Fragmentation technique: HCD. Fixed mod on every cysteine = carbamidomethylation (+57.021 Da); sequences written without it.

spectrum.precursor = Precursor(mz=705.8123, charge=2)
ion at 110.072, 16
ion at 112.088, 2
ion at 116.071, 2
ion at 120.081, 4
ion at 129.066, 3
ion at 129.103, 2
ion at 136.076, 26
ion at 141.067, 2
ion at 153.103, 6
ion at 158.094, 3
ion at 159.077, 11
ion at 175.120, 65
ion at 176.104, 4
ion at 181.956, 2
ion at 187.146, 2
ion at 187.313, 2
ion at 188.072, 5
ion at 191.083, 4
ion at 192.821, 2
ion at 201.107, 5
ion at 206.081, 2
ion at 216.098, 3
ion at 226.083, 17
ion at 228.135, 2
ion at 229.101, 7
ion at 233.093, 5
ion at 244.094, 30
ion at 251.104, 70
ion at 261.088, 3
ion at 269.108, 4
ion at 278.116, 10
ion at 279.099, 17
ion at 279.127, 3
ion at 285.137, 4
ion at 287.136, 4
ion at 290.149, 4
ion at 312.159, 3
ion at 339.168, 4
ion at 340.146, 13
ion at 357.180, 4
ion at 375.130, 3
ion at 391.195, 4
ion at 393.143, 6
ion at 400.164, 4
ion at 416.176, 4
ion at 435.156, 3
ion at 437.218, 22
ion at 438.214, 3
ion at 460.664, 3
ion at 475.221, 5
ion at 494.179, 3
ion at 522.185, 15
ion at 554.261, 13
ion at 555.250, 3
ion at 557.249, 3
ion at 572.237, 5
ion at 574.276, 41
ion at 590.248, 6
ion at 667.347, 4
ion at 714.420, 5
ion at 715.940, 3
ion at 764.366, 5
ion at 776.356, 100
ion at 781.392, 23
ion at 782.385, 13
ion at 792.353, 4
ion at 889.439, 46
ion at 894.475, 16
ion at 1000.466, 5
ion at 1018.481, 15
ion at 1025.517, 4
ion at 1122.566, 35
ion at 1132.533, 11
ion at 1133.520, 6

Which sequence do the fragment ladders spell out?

From precursor m/z 705.8123 and charge 2+, the neutral mass comes to 1409.610 Da.

Stepping through the y ions from the C-terminus, beginning from water plus a proton (19.018):
y1 175.120: +156.102 = R
y2 290.149: +115.029 = D
y3 437.218: +147.069 = F
y4 574.276: +137.058 = H
y6 776.356: +202.080 = a gap, perhaps A + M, or T + T
y7 889.439: +113.083 = L/I
y8 1018.481: +129.042 = E
y9 1132.533: +114.052 = N
MH+ minus the last y ion: 278.08 = a gap, perhaps D + Y, or M + M(+15.99)

The b ladder begins at 1.007 (a proton) and is read from the N-terminus:
b2 279.099: +278.092 = a gap, perhaps D + Y, or F + M, or M + M(+15.99)
b3 393.143: +114.044 = N
b4 522.185: +129.042 = E

Sequence with mass gaps: [278.092]NEL[202.080]HFDR. L is written for L/I.

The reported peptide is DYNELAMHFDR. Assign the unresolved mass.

DY accounts for the 278.092 gap (calc. 278.090).
AM accounts for the 202.080 gap (calc. 202.078).
Whole peptide: calculated 1409.603 Da, measured 1409.610.

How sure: 0.99
Matched peaks: 776.356 y6; 251.104 a2; 175.120 y1; 889.439 y7; 574.276 y4; 244.094 int NE; 136.076 Y immonium; 437.218 y3; 279.099 b2; 226.083 int NE-18; 110.072 H immonium; 1018.481 y8; 522.185 b4; 340.146 int AMH; 1132.533 y9; 278.116 int YN; 393.143 b3; 1000.466 y8-18; 357.180 int NEL; 120.081 F immonium; 269.108 int MH; 400.164 int HFD; 285.137 int HF; 416.176 int MHF; 290.149 y2; 339.168 int NEL-18; 557.249 y4-17; 216.098 int NE-28; 261.088 b2-18; 375.130 b3-18; 158.094 y1-17; 112.088 R-17 immonium